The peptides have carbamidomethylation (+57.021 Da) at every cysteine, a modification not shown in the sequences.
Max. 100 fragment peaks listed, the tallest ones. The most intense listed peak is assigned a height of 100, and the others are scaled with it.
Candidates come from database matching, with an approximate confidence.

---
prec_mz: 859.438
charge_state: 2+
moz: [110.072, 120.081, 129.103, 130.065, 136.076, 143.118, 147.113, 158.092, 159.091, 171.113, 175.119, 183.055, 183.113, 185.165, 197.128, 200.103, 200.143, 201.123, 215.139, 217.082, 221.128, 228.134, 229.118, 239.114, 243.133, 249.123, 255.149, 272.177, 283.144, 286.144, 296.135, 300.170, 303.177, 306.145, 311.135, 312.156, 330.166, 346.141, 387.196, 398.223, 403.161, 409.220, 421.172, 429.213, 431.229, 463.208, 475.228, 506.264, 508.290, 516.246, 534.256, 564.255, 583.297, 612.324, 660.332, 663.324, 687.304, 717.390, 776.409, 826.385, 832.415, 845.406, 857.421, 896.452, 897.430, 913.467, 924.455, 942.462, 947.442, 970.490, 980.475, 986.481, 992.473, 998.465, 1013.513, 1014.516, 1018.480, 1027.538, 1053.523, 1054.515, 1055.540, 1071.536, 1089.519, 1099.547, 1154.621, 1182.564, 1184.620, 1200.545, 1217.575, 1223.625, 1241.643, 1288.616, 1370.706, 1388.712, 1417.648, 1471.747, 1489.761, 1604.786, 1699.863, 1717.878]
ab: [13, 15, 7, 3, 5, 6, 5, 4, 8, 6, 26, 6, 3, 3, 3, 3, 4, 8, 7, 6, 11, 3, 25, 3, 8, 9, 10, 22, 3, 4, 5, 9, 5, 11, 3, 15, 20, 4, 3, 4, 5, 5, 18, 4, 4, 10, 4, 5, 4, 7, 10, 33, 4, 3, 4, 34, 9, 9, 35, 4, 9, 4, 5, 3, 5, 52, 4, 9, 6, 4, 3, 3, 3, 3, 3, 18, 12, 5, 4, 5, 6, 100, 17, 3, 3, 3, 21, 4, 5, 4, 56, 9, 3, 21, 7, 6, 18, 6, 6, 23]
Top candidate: IDTFGIGTHLVTCQR
Probability correct: 0.99
Other candidates: none
Chemical formula: C74H120N22O23S | Explained intensity: 70% | Cleavages seen: 14 of 14 | Neutral mass: 1716.861 Da
Interpreted peaks: H immonium 110.072, F immonium 120.081, int GI-CO 143.118, y1-NH3 158.092, int GI 171.113, y1 175.119, a2 201.123, int DT 217.082, int TF-CO 221.128, int GIG 228.134, b2 229.118, int TH 239.114, int TF 249.123, int GTH 296.135, y2 303.177, int TFG 306.145, b3-H2O 312.156, b3 330.166, int IGTH 409.220, int DTFG 421.172, y3 463.208, a5 506.264, b5-H2O 516.246, b5 534.256, y4 564.255, y11-H2O^2 612.324, y5 663.324, y6 776.409, y7 913.467, b9-H2O 924.455, b9 942.462, y8 1014.516, y9-H2O 1053.523, y9-NH3 1054.515, y9 1071.536, b11 1154.621, y10 1184.620, y11-H2O 1223.625, y11 1241.643, y12-H2O 1370.706, y12 1388.712, y13-H2O 1471.747, y13 1489.761, y14 1604.786, parent 1717.878

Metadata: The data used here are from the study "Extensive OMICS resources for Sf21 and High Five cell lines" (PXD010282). The study covers Spodoptera frugiperda and Trichoplusia ni. Sample conditions: strain: Sf21; material: cells; extract: tryptic peptides, high pH reversed-phase prefractionated; method: MaxQuant Andromeda peak list, HCD FTMS. The digest was prepared with trypsin. Fragments with a clear isotope pattern were recalculated as singly charged ions.